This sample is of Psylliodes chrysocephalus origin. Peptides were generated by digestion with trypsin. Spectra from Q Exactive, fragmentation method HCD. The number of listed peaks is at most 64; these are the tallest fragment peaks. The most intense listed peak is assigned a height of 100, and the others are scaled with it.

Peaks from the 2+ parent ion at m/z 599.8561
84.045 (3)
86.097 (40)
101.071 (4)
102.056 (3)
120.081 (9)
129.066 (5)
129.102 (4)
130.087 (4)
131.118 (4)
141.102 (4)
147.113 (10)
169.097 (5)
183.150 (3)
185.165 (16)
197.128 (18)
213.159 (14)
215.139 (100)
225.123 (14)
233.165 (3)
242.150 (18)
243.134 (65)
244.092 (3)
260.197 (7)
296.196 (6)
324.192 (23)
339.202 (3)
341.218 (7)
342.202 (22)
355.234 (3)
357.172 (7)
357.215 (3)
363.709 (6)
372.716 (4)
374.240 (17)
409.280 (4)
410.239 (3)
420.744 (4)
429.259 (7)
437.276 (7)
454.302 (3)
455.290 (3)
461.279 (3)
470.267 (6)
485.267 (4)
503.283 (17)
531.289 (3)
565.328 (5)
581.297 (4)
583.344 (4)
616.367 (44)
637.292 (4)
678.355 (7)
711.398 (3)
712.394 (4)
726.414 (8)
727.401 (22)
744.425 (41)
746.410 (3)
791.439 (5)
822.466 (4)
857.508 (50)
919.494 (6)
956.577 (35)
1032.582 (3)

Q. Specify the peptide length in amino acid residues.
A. The peptide is 10 residues long.

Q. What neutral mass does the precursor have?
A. Evaluating 2 × (m/z − 1.00728) gives 1197.698 Da.

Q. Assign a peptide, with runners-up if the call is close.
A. EIVLQLENLK (confident, 99%)

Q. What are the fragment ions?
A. imm(E-H2O) (84.05) | imm(L/I) (86.10) | imm(Q) (101.07) | a1+ (102.06) | y1-H2O+ (129.10) | y1-NH3+ (130.09) | y1+ (147.11) | internal IV-CO (185.17) | internal IV (213.16) | a2+ (215.14) | b2-H2O+ (225.12) | internal LQ (242.15) | b2+ (243.13) | internal EN (244.09) | y2+ (260.20) | b3-H2O+ (324.19) | internal VLQ (341.22) | b3+ (342.20) | internal LQL (355.23) | y3-NH3+ (357.22) | y6-H2O++ (363.71) | y6++ (372.72) | y3+ (374.24) | y7-NH3++ (420.74) | y7++ (429.26) | b4-H2O+ (437.28) | internal IVLQ (454.30) | b4+ (455.29) | y4-H2O+ (485.27) | y4+ (503.28) | b5+ (583.34) | y5+ (616.37) | y6-H2O+ (726.41) | y6-NH3+ (727.40) | y6+ (744.43) | y7+ (857.51) | y8+ (956.58)
Further peaks fit a co-eluting peptide: APIQIFGIEGR (2+), giving b2+ (169.10) | b4+ (410.24) | y5+ (531.29) | y6+ (678.36) | y7+ (791.44) | y8+ (919.49) | y9+ (1032.58)